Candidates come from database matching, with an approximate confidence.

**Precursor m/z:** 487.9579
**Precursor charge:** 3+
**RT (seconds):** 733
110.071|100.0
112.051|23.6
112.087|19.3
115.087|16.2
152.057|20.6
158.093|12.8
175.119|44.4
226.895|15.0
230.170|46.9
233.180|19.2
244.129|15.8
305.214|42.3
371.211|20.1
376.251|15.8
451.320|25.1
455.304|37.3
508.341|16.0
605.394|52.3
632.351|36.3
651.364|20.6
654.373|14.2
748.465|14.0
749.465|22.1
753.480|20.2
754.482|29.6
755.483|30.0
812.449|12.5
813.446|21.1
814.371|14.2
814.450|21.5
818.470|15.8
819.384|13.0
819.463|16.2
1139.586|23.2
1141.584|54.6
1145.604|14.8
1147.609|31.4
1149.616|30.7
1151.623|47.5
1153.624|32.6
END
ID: [+304.2071]-GRMHAPGK[+304.2071]
Confidence: 0.90
Other possibilities: none
Molecular formula: C51[13C]14H110N16[15N]4O15S | Monoisotopic mass: 1460.8531 Da | Precursor error: -0.9 ppm | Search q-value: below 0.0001 | Measured neutral mass: 1460.852 Da | Order not fixed by the main ion series: G1-A5
Labelled peaks: immonium H (110.071); y3 (605.394); intact tag (305.214); b3-NH3 (632.351); y1 (451.320); immonium R-NH3 (112.087); y2 (508.341)

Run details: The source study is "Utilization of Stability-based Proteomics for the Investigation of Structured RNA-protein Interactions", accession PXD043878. The sample is from Homo sapiens. Sample details: strain: LNCaP; material: nuclear lysate. Protease for the digest: trypsin. Instrument and fragmentation method: Orbitrap Exploris 480, HCD.